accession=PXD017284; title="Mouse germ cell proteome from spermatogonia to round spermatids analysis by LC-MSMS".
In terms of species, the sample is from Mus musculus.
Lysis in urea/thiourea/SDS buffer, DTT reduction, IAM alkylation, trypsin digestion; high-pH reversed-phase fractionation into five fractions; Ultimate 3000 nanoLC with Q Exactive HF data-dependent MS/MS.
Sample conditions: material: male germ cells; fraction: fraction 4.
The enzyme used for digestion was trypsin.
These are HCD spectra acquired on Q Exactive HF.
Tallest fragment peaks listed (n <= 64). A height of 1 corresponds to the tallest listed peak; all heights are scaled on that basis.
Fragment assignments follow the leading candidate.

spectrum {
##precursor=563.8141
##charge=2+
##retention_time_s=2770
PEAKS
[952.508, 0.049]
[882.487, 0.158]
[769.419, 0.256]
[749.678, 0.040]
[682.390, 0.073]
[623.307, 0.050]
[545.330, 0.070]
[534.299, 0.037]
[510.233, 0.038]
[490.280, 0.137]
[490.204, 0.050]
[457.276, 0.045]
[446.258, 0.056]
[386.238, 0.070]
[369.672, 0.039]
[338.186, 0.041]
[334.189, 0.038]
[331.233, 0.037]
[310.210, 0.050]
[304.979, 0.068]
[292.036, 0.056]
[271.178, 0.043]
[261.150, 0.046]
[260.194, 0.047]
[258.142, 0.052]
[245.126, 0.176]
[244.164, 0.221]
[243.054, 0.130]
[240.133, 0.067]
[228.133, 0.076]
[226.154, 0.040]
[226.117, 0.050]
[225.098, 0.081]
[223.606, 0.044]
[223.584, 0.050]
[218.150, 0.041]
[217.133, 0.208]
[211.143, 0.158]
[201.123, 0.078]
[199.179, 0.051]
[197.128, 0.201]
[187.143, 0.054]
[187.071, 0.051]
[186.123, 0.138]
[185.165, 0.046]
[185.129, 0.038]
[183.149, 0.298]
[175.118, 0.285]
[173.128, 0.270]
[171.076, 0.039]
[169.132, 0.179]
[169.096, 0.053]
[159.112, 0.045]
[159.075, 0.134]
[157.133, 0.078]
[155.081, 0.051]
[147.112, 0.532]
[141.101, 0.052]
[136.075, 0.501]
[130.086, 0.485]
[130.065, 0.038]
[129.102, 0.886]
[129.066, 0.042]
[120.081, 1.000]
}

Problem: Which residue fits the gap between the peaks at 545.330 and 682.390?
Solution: The gap comes to 137.060. The residue that fits is histidine (H), residue mass 137.059.

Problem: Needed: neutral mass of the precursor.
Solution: 1125.614 Da, i.e. (m/z − 1.00728) × 2.

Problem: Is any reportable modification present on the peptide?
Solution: No, there is none to report.

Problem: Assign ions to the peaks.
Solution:
  147.112 y1
  260.194 y2
  331.233 y3
  446.258 y4
  545.330 y5
  682.390 y6
  769.419 y7
  882.487 y8
  490.280 y9^2+
  245.126 b2
  129.102 y1-H2O
  130.086 y1-NH3
  217.133 a2
  534.299 int(PLSHV)
  120.081 immonium F

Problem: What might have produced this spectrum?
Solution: {"FPLSHVDALK": "99%"}

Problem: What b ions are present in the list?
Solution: b2.

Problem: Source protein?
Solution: Ribosomal oxygenase 2 (Riox2, Q8CD15), residues 419 to 428.